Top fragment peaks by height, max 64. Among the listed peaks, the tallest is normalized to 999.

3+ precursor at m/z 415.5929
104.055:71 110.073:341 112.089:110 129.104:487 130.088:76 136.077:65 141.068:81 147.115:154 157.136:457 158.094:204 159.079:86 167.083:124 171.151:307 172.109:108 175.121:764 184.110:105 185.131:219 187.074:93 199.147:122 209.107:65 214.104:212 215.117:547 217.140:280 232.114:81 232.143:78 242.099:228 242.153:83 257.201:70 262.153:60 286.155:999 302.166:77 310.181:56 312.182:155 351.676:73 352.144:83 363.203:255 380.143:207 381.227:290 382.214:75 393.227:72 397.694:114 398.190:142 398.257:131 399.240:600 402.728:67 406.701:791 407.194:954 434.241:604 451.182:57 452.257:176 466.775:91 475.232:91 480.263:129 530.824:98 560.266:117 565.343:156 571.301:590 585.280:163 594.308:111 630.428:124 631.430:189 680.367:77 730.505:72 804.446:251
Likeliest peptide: ALKKPLNSFAR, confident
Modified residues: none
Theoretical neutral mass: 1243.7401 Da
Mass error: +13.5 ppm
Backbone bonds with an ion: 7 of 10
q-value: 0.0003
Protein: 30S ribosomal protein S20 (KII88_08495, A0AB35G1C5)
Organism: Leuconostoc gelidum
Interpreted peaks:
112.09: immonium R-NH3
157.14: a2+
158.09: y1-NH3+
175.12: y1+
185.13: b2+
393.23: y3+
402.73: y7++
466.78: y8++
480.26: y4+
530.82: y9++
594.31: y5+
804.45: y7+

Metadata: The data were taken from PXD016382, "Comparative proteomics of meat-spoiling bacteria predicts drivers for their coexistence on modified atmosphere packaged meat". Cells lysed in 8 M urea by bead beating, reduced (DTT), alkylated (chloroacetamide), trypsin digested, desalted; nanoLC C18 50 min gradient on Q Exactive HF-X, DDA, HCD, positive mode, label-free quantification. Recorded for this sample: material: bacterial cells; medium: meat simulation medium; time: exponential growth phase. Digest: trypsin. Note that the data were acquired on Q Exactive HF-X with HCD fragmentation.